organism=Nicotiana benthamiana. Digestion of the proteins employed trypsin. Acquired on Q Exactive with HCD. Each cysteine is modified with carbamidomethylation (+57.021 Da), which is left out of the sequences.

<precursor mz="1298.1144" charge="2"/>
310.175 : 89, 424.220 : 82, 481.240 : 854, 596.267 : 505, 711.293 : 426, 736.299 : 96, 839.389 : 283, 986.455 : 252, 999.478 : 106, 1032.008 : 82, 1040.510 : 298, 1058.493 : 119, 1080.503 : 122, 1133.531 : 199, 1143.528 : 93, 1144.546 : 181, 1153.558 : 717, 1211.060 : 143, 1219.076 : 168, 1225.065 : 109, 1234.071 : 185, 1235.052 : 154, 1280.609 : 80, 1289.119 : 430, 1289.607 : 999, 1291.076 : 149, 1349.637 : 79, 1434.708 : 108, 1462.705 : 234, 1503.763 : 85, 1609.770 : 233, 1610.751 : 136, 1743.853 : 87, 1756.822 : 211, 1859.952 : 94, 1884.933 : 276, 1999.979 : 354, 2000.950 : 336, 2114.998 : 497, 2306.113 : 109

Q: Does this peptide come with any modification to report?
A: None to report.

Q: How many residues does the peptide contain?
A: Residue count: 22.

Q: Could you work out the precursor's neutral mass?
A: (m/z − 1.00728) × 2 = 2594.214 Da.

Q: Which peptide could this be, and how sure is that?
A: SAMPEGYVQERTIFFKDDGNYK (0.99)

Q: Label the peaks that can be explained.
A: y2 at 310.175, y3 at 424.220, y4 at 481.240, y5 at 596.267, y6 at 711.293, b7 at 736.299, y7 at 839.389, y8 at 986.455, y17-NH3²⁺ at 1032.008, y17²⁺ at 1040.510, y9 at 1133.531, b20²⁺ at 1143.528, y19-H2O²⁺ at 1144.546, y19²⁺ at 1153.558, y20²⁺ at 1219.076, b21²⁺ at 1225.065, prec-H2O²⁺ at 1289.119, prec-NH3²⁺ at 1289.607, b12 at 1349.637, a13 at 1434.708, b13 at 1462.705, y12 at 1503.763, b14 at 1609.770, y14-NH3 at 1743.853, b15 at 1756.822, y15 at 1859.952, b16 at 1884.933, b17 at 1999.979, b18 at 2114.998, y19 at 2306.113

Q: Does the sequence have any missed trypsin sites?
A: 2, after R11 and K16.

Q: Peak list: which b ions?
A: b7, b12, b13, b14, b15, b16, b17, b18, b20 and b21.